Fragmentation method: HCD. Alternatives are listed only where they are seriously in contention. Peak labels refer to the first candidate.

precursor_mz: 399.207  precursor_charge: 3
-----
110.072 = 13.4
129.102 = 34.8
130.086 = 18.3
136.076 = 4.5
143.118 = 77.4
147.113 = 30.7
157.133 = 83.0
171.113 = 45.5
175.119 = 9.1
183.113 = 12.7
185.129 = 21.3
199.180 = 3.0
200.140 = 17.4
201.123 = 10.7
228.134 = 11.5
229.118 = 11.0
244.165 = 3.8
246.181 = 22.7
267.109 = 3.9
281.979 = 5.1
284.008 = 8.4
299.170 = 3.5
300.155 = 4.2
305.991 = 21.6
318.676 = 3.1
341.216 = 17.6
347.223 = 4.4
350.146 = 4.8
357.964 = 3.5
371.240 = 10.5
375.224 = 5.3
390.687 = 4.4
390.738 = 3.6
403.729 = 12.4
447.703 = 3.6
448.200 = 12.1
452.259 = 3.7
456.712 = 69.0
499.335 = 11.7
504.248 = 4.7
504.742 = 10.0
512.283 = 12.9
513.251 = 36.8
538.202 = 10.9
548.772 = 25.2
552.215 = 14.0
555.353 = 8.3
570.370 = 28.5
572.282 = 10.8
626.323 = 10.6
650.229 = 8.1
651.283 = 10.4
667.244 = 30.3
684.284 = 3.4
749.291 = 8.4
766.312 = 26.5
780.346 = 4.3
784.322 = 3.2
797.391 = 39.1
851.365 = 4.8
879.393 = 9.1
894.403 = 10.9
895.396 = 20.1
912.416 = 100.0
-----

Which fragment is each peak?
147.113 y1+, 246.181 y2+, 375.224 y3+, 512.283 y4+, 626.323 y5+, 797.391 y7+, 912.416 y8+, 456.712 y8++, 513.251 y9++, 548.772 y10++, 171.113 b2+, 129.102 y1-H2O+, 130.086 y1-NH3+, 390.687 y7-NH3++, 894.403 y8-H2O+, 895.396 y8-NH3+, 447.703 y8-H2O++, 448.200 y8-NH3++, 504.248 y9-H2O++, 504.742 y9-NH3++, 143.118 a2+, 157.133 AI-CO internal, 185.129 AI internal, 201.123 ID-CO internal, 229.118 ID internal, 267.109 HE internal, 300.155 AID internal, 110.072 immonium H

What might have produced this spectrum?
VAIDGNNHEVK
Confidence: 99%

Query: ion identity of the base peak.
m/z 912.416 represents y8+, namely the last 8 residues (DGNNHEVK), charge 1+.

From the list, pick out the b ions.
b2.